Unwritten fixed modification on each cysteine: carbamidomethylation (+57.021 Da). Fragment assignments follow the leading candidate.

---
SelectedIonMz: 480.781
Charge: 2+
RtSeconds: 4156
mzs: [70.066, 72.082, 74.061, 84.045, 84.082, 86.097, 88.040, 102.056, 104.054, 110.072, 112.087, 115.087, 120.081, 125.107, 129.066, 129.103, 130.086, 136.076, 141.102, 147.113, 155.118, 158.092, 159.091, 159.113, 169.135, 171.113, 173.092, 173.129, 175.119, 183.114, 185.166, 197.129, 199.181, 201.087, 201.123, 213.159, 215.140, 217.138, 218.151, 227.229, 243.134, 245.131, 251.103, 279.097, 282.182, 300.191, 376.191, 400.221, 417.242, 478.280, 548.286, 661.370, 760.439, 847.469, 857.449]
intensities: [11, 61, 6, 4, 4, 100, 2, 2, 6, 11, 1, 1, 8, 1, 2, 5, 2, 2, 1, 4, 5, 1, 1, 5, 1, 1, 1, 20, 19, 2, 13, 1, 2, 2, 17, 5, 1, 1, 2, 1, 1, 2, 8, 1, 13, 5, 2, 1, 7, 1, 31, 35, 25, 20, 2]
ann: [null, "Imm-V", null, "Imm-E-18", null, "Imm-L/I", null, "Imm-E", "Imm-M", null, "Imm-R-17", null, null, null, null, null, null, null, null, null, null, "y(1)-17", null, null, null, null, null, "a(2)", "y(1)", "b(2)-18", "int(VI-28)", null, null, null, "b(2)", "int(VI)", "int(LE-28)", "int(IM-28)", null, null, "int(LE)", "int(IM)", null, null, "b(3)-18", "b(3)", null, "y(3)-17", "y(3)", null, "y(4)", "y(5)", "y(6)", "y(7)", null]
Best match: LSVIMLER (99%)
Modifications: none | Explained intensity: 80% | Bonds covered: 6 of 7 | From protein: Extracellular solute-binding protein, family 5 (Pden_1807, A1B310) | Precursor neutral mass: 959.547 Da | Order not shown by the fragments: L6-E7

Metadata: This sample is of Paracoccus denitrificans PD1222 origin. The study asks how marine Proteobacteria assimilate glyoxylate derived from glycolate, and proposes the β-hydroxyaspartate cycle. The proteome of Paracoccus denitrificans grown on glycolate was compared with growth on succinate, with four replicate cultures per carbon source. Sample conditions: strain: PD1222; material: cells; time: mid-exponential phase; extract: SDS lysate, tryptic peptides (SP3). Digestion: trypsin. Source instrument: Q Exactive.